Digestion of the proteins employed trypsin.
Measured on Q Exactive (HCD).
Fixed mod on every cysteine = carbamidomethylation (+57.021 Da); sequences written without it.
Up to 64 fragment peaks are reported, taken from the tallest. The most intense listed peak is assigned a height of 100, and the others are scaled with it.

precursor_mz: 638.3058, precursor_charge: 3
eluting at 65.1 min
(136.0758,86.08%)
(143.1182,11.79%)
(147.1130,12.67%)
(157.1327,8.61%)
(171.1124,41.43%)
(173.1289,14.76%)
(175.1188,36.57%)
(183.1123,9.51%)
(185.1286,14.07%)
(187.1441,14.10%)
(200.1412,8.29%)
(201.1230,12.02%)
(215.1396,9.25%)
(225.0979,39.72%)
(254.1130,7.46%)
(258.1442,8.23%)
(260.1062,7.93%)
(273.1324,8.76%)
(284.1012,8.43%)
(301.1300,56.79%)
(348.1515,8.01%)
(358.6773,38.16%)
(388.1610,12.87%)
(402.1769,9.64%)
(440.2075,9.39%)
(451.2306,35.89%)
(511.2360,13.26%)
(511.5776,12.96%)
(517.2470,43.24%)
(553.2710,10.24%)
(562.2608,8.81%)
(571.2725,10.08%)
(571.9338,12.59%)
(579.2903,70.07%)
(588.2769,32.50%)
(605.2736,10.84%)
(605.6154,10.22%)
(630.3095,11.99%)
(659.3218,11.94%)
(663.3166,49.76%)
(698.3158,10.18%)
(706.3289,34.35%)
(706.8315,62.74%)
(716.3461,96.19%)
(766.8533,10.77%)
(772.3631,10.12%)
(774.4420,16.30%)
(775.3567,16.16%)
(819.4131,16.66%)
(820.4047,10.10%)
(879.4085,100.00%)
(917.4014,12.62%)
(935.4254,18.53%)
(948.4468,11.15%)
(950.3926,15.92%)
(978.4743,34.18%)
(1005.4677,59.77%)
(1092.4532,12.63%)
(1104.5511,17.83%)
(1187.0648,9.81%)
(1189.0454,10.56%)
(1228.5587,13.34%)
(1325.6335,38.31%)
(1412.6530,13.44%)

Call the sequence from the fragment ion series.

The uncharged mass of the precursor at m/z 638.3058 (3+) is 1911.896 Da.

y ladder, starting at 19.018 for water plus a proton, read from the C-terminus:
y1 175.1188: +156.1010 = R
y3 451.2306: +276.1118 = possibly E + F (order not shown)
y4 579.2903: +128.0597 = Q
y5 716.3461: +137.0558 = H
y6 879.4085: +163.0624 = Y
y7 978.4743: +99.0658 = V
y9 1228.5587: +250.0844 = possibly S + Y (order not shown)
y11 1412.6530: +184.0943 = possibly P + S (order not shown)
MH+ - last y ion: 500.25 = an unassigned stretch

b series | from N-terminus | start H+ (1.007):
b2 201.1230: +200.1157 = possibly L/I + S, or T + V (order not shown)
b? 588.2769: +387.1539 = an unassigned stretch
b? 772.3631: +184.0862 = possibly P + S (order not shown)
b? 935.4254: +163.0623 = Y

From b 201.1230, y 1412.6530 and the neutral mass: 300.13 = possibly H + Y, or N + W (order not shown)
From b 588.2769, y 1412.6530 and the neutral mass: 87.02 = S
From b 588.2769, y 1228.5587 and the neutral mass: 97.07 = P
From b 772.3631, y 1228.5587 and the neutral mass: 87.01 = S

That gives [gap 200.1157][gap 300.13]SPSYVYHQ[gap 276.1118]R; these steps do not settle the rest.

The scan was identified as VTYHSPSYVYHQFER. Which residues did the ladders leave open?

- VT: calculated 200.116, observed 200.1157
- YH: calculated 300.122, observed 300.13
- FE: calculated 276.111, observed 276.1118
The whole peptide comes to 1911.890 Da, against 1911.896 measured.

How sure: high
Peak labels: {"879.4085": "y6", "716.3461": "y5", "136.0758": "imm. Y", "579.2903": "y4", "706.8315": "y11++", "301.1300": "internal YH", "663.3166": "y10++", "517.2470": "y12+++", "225.0979": "internal HS", "1325.6335": "y10", "358.6773": "y5++", "175.1188": "y1", "451.2306": "y3", "978.4743": "y7", "588.2769": "b5", "935.4254": "b8", "775.3567": "y12++", "173.1289": "a2", "1412.6530": "y11", "1228.5587": "y9", "388.1610": "internal YHS", "201.1230": "b2", "766.8533": "y12-NH3++", "698.3158": "y11-NH3++", "772.3631": "b7", "571.2725": "y8++", "402.1769": "internal TYH", "183.1123": "b2-H2O", "440.2075": "y6++", "562.2608": "y4-NH3", "273.1324": "internal YH-CO"}